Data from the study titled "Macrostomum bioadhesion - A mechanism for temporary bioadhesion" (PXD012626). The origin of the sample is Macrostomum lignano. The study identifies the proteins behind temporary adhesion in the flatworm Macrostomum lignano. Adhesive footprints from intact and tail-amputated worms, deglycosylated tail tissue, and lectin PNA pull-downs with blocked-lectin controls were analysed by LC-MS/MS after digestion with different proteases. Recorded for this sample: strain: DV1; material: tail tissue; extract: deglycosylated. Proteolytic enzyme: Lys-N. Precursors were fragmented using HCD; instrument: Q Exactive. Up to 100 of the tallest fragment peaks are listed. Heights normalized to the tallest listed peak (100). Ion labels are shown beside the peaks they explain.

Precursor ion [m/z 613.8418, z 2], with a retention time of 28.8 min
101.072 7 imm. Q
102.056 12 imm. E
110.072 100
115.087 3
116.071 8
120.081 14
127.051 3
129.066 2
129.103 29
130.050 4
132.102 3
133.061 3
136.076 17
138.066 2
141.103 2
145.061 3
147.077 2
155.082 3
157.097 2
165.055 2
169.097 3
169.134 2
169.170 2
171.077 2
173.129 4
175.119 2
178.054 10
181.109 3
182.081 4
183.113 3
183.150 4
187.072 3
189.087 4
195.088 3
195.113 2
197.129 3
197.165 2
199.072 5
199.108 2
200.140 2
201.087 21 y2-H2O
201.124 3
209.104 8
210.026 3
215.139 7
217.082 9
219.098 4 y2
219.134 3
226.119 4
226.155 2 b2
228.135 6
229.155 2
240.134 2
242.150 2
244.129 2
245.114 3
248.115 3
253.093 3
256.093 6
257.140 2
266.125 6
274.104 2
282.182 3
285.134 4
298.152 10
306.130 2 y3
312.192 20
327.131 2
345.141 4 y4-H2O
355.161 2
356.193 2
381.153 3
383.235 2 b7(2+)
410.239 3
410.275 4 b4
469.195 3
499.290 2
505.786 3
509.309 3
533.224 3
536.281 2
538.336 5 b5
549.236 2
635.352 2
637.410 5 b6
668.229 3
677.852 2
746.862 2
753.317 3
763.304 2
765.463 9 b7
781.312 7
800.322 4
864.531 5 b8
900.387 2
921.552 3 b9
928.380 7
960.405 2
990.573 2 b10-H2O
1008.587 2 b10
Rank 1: KPAIQVQVGSEA
Assignment confidence: high, 90%
Calculated monoisotopic mass: 1225.6667 Da
Bond coverage: 8 of 11
Residues whose order the peaks leave open: K1-P2, A3-I4, E11-A12